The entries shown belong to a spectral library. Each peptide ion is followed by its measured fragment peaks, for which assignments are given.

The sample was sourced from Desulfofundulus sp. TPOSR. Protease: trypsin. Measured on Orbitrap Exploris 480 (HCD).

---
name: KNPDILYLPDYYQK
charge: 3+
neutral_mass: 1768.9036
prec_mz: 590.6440
m_z: [101.071,102.055,120.081,129.103,136.076,173.129,175.119,178.087,183.150,185.093,187.072,199.108,211.145,213.088,215.140,217.134,223.109,227.103,245.129,251.104,275.172,284.125,298.177,324.230,326.173,330.145,340.188,360.237,376.151,397.207,398.209,407.192,423.226,433.247,438.237,439.257,441.236,446.248,451.583,451.917,452.251,456.753,457.258,461.240,497.296,507.281,507.781,510.294,511.217,539.214,563.822,564.325,568.312,574.326,598.340,600.361,601.300,602.314,607.349,608.351,614.875,619.840,628.343,628.844,629.347,659.362,664.403,667.264,668.373,669.365,676.871,677.372,677.872,681.397,685.379,716.328,743.380,750.905,751.405,755.415,760.391,761.395,770.966,796.406,797.419,799.432,813.387,814.411,815.432,816.451,827.438,844.459,912.506,913.507,926.464,1013.552,1014.555,1126.639,1127.638,1353.747]
ab: [0.06,0.16,0.54,0.13,1.00,0.09,0.19,0.07,0.21,0.06,0.10,0.30,0.26,0.14,0.07,0.39,0.18,0.54,0.13,0.11,0.06,0.08,0.07,0.09,0.10,0.06,0.16,0.11,0.14,0.07,0.10,0.24,0.09,0.07,0.07,0.09,0.08,0.06,0.11,0.37,0.39,0.06,0.08,0.12,0.09,0.10,0.14,0.24,0.06,0.06,0.15,0.26,0.22,0.09,0.10,0.06,0.16,0.12,0.06,0.07,0.13,0.07,0.07,0.16,0.19,0.06,0.25,0.06,0.11,0.10,0.31,0.84,0.96,0.46,0.27,0.12,0.06,0.06,0.09,0.06,0.14,0.19,0.12,0.07,0.06,0.11,0.83,0.52,0.20,0.08,0.07,0.35,0.15,0.21,0.07,0.16,0.26,0.07,0.13,0.07]
ion: ["imm. Q",null,null,"y1-H2O","imm. Y",null,null,null,null,null,null,null,null,null,null,null,null,null,null,null,"y2",null,null,null,"int. PDI",null,null,null,"int. PDY",null,null,"y6(2+)",null,null,"y3","int. PDIL",null,null,null,null,null,null,null,null,null,null,null,null,null,"int. PDYY",null,null,"b5",null,null,null,"y4",null,null,null,null,null,null,null,null,null,null,null,null,null,null,null,null,"b6",null,"y5",null,null,null,null,null,null,null,null,null,null,"y6",null,null,null,"b7-NH3","b7",null,null,"y7",null,null,null,null,null]
Confidence: very high

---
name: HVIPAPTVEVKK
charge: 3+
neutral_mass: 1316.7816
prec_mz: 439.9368
m_z: [110.072,129.103,136.076,147.114,158.093,159.114,167.118,175.119,185.166,195.089,195.113,200.141,207.125,235.119,235.146,237.136,250.121,251.153,265.611,274.615,279.608,288.613,304.180,309.619,318.134,321.158,323.124,332.130,332.212,338.184,350.220,350.504,355.836,358.662,359.163,361.663,363.652,365.165,367.666,369.225,372.659,381.663,391.733,400.750,401.224,406.216,410.892,412.309,416.568,421.186,430.190,434.249,435.205,435.468,435.723,438.266,449.749,452.226,464.720,469.713,478.715,498.276,502.787,503.300,505.258,518.313,524.245,527.841,533.252,538.241,540.605,547.246,551.295,551.789,560.301,576.217,580.296,589.299,602.388,609.374,609.883,615.832,624.352,624.846,645.244,663.253,664.380,703.437,713.423,730.436,734.324,744.304,745.318,762.322,763.311,782.462,800.486,801.445,898.492,995.538]
ab: [1.00,0.42,0.09,0.03,0.02,0.04,0.03,0.13,0.04,0.03,0.02,0.02,0.03,0.05,0.02,0.03,0.02,0.02,0.03,0.22,0.02,0.15,0.06,0.05,0.02,0.04,0.16,0.15,0.03,0.03,0.14,0.02,0.05,0.05,0.05,0.03,0.02,0.05,0.05,0.03,0.26,0.30,0.05,0.04,0.12,0.02,0.08,0.07,0.08,0.09,0.27,0.03,0.04,0.06,0.03,0.06,0.13,0.19,0.02,0.03,0.05,0.30,0.18,0.05,0.04,0.08,0.02,0.04,0.03,0.02,0.02,0.04,0.46,0.02,0.70,0.04,0.03,0.02,0.04,0.02,0.02,0.03,0.07,0.03,0.03,0.04,0.40,0.05,0.02,0.02,0.02,0.09,0.03,0.15,0.04,0.03,0.03,0.12,0.12,0.03]
ion: ["imm. H","y1-H2O",null,"y1",null,null,null,null,null,null,null,null,null,null,null,"b2",null,null,null,null,null,null,null,null,null,null,null,null,"b3-H2O",null,"b3",null,null,null,null,null,null,null,null,null,null,null,null,"y7(2+)",null,null,null,null,null,null,null,null,null,null,null,null,null,null,null,null,null,null,null,null,null,"b5",null,null,null,null,null,null,null,null,null,null,null,null,"y5",null,null,null,null,null,null,null,null,"y6",null,null,null,null,null,null,null,null,"y7",null,null,null]
Confidence: very high

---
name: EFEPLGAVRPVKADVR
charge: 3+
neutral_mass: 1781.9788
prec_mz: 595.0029
m_z: [101.072,102.055,102.063,110.072,112.088,115.087,120.081,129.103,136.076,143.119,148.062,157.135,171.114,173.091,173.130,175.119,183.150,187.145,201.089,201.124,204.101,209.103,210.088,211.146,215.141,217.135,227.105,231.114,239.151,245.129,249.125,256.179,257.162,259.110,262.120,271.291,274.188,277.120,334.146,363.689,379.198,388.154,393.223,406.164,438.256,459.952,470.791,473.230,485.203,496.963,497.303,520.323,521.754,530.281,544.294,552.830,555.846,562.794,564.322,584.353,586.302,597.381,609.338,618.373,640.897,662.381,663.383,665.366,680.915,689.422,689.575,705.378,714.373,726.378,734.427,739.401,744.931,746.420,753.404,753.942,754.444,755.415,784.474,787.418,805.427,824.413,827.486,841.405,862.455,894.533,895.521,934.500,945.450,955.450,961.545,1007.607,1060.596,1104.657,1233.714,1651.608]
ab: [0.02,0.21,0.02,0.04,0.02,0.02,0.15,0.14,0.06,0.02,0.02,0.02,0.02,0.02,0.03,0.10,0.12,0.05,0.07,0.03,0.02,0.02,0.03,0.04,0.03,0.05,0.04,0.21,0.02,0.03,0.31,0.02,0.02,0.11,0.02,0.02,0.67,0.11,0.02,0.04,0.02,0.04,0.02,0.03,0.07,0.21,0.02,0.04,0.04,0.05,0.04,0.07,0.15,0.02,0.04,0.08,0.06,0.02,0.02,0.52,0.02,0.03,0.02,0.02,0.22,0.03,0.03,0.04,0.04,1.00,0.04,0.02,0.02,0.08,0.05,0.02,0.08,0.02,0.03,0.21,0.22,0.06,0.05,0.05,0.02,0.04,0.02,0.02,0.03,0.10,0.05,0.04,0.17,0.02,0.03,0.04,0.03,0.25,0.04,0.02]
ion: [null,"a1",null,null,"imm. R-NH3",null,"imm. F",null,null,"int. LG-CO",null,null,"int. LG",null,null,"y1","int. PL-CO",null,null,null,null,null,null,"int. PL",null,null,"int. EP",null,null,null,"a2","y2-H2O","y2-NH3","b2-H2O",null,null,"y2","b2",null,null,null,"b3-H2O",null,"b3",null,"y13(3+)","y8(2+)",null,"b4-H2O",null,null,"y9(2+)",null,null,null,null,"y10(2+)",null,null,"y11(2+)",null,null,null,null,"y12(2+)","b12(2+)",null,null,"y13-NH3(2+)","y13(2+)",null,null,null,null,null,null,"y14-H2O(2+)",null,null,"y14(2+)","y14(2+) isotope","b14(2+)","y7",null,null,null,"y15(2+)",null,null,null,null,null,null,null,null,null,null,null,null,null]
Confidence: very high

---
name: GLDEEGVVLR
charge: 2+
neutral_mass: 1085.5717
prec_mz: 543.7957
m_z: [101.071,102.056,110.072,112.088,120.082,129.103,130.088,136.076,143.119,147.114,158.093,171.114,173.093,175.120,185.167,187.072,189.088,199.182,201.088,201.124,212.104,213.161,216.099,217.083,229.120,245.078,271.178,272.170,286.141,288.205,310.177,311.175,369.182,374.121,380.214,387.191,387.274,422.747,423.233,429.744,436.756,438.253,443.268,443.764,465.268,477.590,478.263,479.772,486.344,487.278,491.237,513.241,535.288,535.789,536.318,564.310,572.287,573.311,575.362,582.800,585.847,597.342,602.330,618.826,621.370,628.840,637.323,654.333,656.371,658.338,667.352,672.408,674.433,676.308,688.403,688.924,701.356,702.402,702.830,715.884,717.354,724.362,742.390,758.382,759.415,783.442,788.468,789.389,801.450,806.404,845.453,855.465,885.522,898.468,903.461,916.478,916.708,958.546,1016.581,1073.580]
ab: [0.04,0.10,0.12,0.04,0.09,0.43,0.04,0.13,1.00,0.09,0.04,0.38,0.10,0.40,0.05,0.04,0.05,0.09,0.05,0.05,0.06,0.04,0.04,0.16,0.07,0.22,0.04,0.04,0.22,0.12,0.04,0.04,0.05,0.05,0.04,0.05,0.22,0.04,0.10,0.05,0.06,0.23,0.07,0.05,0.04,0.18,0.06,0.10,0.11,0.43,0.04,0.04,0.04,0.10,0.13,0.04,0.04,0.06,0.06,0.05,0.08,0.12,0.05,0.04,0.05,0.11,0.05,0.05,0.04,0.05,0.17,0.65,0.04,0.10,0.06,0.05,0.04,0.08,0.07,0.17,0.13,0.04,0.16,0.04,0.08,0.06,0.04,0.13,0.46,0.06,0.14,0.06,0.05,0.09,0.07,0.96,0.06,0.08,0.04,0.04]
ion: [null,"imm. E",null,"imm. R-NH3",null,null,null,null,"a2",null,"y1-NH3","b2",null,"y1","int. VL-CO","int. EG",null,null,null,"int. LD-CO",null,"int. VL",null,"int. DE-CO","int. LD","int. DE","y2-NH3",null,"b3","y2",null,null,null,"int. DEE",null,null,"y3",null,null,null,null,null,null,null,null,null,null,null,"y4",null,null,null,"prec-NH3(2+)",null,null,null,null,null,null,null,null,null,null,null,null,null,null,null,null,null,null,"y6",null,null,null,null,null,null,null,null,null,null,null,null,null,"y7-H2O",null,null,"y7",null,null,null,null,"y8-H2O",null,"y8",null,null,null,null]
Confidence: very high